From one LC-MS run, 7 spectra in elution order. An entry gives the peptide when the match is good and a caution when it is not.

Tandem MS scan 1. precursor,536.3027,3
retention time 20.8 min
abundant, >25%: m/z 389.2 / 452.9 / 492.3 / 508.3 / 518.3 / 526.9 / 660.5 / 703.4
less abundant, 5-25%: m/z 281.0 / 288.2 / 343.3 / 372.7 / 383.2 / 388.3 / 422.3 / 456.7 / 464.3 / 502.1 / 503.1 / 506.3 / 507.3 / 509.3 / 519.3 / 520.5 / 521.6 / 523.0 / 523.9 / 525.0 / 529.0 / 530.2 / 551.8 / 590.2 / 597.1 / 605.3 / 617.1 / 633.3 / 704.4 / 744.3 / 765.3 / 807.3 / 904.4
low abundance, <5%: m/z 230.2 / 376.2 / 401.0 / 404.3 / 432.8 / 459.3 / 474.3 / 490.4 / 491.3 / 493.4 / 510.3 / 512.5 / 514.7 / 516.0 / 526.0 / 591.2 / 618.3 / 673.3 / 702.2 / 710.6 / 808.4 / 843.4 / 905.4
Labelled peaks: 288.2: y2 | 597.1: y5 | 807.3: y7 | 404.3: y7++ | 904.4: y8 | 452.9: y8++ | 459.3: b2 | 590.2: b3 | 703.4: b4 | 506.3: b7++ | 660.5: b10++ | 530.2: parent-H2O+++ | 591.2: b3 iso1 | 704.4: b4 iso1 | 808.4: y7 iso1 | 905.4: y8 iso1
Putative IDs:
1. (tmt)-QTMIPPLGHDLR (almost certain)
Precursor error: -0.1 ppm | Explained intensity: 35% | Backbone bonds with an ion: 6 of 11 | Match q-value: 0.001

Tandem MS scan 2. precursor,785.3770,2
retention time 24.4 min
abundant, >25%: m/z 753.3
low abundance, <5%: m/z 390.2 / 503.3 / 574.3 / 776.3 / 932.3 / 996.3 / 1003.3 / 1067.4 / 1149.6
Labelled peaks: 996.3: y8 | 390.2: b1 | 503.3: b2 | 574.3: b3 | 1149.6: b8 | 776.3: parent-H2O++
Putative IDs:
1. (tmt)-C(cam)LAPMMSEVM(ox)R (more likely than not)
2. (tmt)-C(cam)LAPM(ox)MSEVMR (less likely)
3. (tmt)-C(cam)LAPMM(ox)SEVMR (less likely)
Same sequence; the site is what is uncertain.

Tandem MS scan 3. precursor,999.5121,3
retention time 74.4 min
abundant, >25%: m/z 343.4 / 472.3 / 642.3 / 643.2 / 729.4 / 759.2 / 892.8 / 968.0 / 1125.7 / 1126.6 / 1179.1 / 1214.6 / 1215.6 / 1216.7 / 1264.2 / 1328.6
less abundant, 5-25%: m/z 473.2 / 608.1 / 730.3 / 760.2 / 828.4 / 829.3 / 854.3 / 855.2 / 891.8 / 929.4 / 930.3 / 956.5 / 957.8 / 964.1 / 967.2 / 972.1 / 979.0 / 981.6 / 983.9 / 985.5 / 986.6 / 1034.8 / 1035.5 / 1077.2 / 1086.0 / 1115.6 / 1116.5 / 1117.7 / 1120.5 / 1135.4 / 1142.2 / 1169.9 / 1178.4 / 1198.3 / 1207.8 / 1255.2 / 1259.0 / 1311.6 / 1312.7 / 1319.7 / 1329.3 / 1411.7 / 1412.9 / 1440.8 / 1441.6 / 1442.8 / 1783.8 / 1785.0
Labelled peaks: 343.4: y3 | 472.3: y4 | 642.3: y6 | 729.4: y7 | 828.4: y8 | 929.4: y9 | 759.2: b5 | 1115.6: b8 | 1311.6: b10 | 1034.8: b18++ | 1178.4: b21++ | 1411.7: b26++ | 1125.7: b20-H2O++ | 956.5: a7 | 608.1: y12++ or b9++ | 891.8: b15++ or y18++ | 1214.6: y12 or b9 | 473.2: y4 iso1 | 730.3: y7 iso1 | 760.2: b5 iso1 | 1312.7: b10 iso1
Putative IDs:
1. (tmt)-DTQGQPQMVPVSGDLGEVTVSGLEPAR (highly likely)
Precursor error: +0.7 ppm | Explained intensity: 34% | Backbone bonds with an ion: 10 of 26 | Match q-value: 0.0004

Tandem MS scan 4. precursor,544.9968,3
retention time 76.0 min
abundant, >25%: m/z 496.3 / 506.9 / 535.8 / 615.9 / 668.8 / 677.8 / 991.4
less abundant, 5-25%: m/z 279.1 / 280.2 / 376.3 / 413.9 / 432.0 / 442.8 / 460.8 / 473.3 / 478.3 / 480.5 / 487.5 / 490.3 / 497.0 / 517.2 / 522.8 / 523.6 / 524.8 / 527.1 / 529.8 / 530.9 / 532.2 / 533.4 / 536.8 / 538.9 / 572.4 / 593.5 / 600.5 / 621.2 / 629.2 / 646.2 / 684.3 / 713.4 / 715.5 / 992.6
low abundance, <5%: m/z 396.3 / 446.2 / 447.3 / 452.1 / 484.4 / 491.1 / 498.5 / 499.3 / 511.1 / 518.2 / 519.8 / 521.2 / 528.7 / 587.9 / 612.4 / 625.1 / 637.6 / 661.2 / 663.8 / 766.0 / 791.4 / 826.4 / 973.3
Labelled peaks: 376.3: y1 | 490.3: y2 | 621.2: y3 | 460.8: y6++ | 600.5: b4 | 713.4: b5 | 826.4: b6 | 413.9: b6++ | 478.3: b7++ | 506.9: b8++ | 473.3: a3 or y2-NH3 | 491.1: y2 iso1
Putative IDs:
1. (tmt)-ISAVLLEGMNK(tmt) (highly likely)
Precursor error: -0.0 ppm | Explained intensity: 21% | Backbone bonds with an ion: 7 of 10 | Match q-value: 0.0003

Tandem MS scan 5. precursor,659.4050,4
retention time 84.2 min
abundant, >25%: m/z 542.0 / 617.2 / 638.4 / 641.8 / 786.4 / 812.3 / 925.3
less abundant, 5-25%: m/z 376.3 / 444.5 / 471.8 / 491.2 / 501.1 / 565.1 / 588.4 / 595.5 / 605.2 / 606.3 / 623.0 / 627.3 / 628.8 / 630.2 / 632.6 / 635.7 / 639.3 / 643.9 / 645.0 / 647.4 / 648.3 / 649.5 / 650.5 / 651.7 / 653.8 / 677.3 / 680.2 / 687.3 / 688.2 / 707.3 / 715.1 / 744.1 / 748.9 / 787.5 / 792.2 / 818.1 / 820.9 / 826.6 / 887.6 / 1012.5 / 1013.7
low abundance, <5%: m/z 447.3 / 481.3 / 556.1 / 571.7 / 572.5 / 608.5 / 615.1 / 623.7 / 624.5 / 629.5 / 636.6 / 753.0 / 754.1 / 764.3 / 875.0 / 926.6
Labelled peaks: 376.3: y1 | 887.6: y4 | 444.5: y4++ | 565.1: y6++ | 638.4: y7++ | 812.3: y10++ | 542.0: y10+++ | 925.3: y12++ | 617.2: y12+++ | 588.4: b4 | 687.3: b5 | 786.4: b6 | 1012.5: b8 | 680.2: b11++ | 818.1: b13++ | 447.3: a3 | 787.5: b6 iso1
Putative IDs:
1. (tmt)-GTSIVVPEPLHFQLPGK(tmt)K(tmt) (almost certain)
Precursor error: +1.2 ppm | Explained intensity: 54% | Backbone bonds with an ion: 9 of 17 | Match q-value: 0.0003

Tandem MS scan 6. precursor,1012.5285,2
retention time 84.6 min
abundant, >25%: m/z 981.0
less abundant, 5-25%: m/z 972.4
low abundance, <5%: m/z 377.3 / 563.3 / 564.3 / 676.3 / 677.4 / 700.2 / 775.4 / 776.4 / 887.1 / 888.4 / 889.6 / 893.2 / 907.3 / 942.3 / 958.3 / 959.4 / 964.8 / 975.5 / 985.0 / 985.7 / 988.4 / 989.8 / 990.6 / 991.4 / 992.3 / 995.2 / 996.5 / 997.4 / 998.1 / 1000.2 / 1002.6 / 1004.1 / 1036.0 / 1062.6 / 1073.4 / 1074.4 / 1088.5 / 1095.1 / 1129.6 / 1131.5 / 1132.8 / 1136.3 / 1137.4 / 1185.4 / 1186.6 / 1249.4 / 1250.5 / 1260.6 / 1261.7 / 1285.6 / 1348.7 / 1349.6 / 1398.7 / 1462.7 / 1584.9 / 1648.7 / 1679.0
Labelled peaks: 377.3: b1 | 563.3: b2 | 676.3: b3 | 775.4: b4 | 888.4: b5 | 985.7: b6-NH3 | 564.3: b2 iso1 | 776.4: b4 iso1
Putative IDs:
1. (tmt)-FWLVINEEGNM(ox)VTAR (highly likely)
Precursor error: +1.2 ppm | Explained intensity: 10% | Backbone bonds with an ion: 5 of 14 | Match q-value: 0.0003

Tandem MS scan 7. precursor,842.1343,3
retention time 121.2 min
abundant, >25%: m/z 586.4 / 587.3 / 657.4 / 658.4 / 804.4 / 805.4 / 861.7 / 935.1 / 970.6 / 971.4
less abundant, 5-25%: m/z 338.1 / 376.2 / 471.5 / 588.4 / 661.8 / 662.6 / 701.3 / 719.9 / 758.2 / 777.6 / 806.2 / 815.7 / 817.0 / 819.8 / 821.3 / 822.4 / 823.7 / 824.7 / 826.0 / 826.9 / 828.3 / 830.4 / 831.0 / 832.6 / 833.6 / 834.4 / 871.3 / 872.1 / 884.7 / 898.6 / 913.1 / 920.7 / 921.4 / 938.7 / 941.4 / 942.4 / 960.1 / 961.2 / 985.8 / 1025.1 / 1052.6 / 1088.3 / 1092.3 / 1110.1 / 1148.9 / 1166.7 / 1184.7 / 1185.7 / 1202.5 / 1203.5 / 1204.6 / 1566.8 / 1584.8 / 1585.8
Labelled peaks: 376.2: y1 | 586.4: y3 | 657.4: y4 | 804.4: y5 | 471.5: y6++ | 661.8: y9++ | 719.9: y10++ | 1566.8: y11 | 701.3: b5 | 1202.5: b10 | 941.4: y15++ or y6
Putative IDs:
1. (tmt)-LLTSGGLSEDFSFHFAPLK(tmt) (almost certain)
Precursor error: +1.3 ppm | Explained intensity: 22% | Backbone bonds with an ion: 9 of 18 | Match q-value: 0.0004

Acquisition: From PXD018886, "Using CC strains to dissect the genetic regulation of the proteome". The sample was sourced from Mus musculus. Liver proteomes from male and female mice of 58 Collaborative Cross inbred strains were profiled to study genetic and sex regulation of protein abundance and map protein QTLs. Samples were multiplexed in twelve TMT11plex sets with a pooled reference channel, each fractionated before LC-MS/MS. Liver lysed in urea/EPPS, reduced, alkylated, Lys-C/trypsin digested, TMT11plex labelled with pooled reference channel, basic pH reversed-phase fractionation (12 of 24 fractions), nanoLC on Accucore C18, Orbitrap Fusion Lumos SPS-MS3. The sample: material: liver; strain: Collaborative Cross inbred strains (mixed); mixed: 10 Collaborative Cross mice of both sexes plus pooled reference channel. Enzyme: trypsin. Acquired on Orbitrap Fusion Lumos with CID. Fragment masses are of low resolution, good to about 0.5 m/z.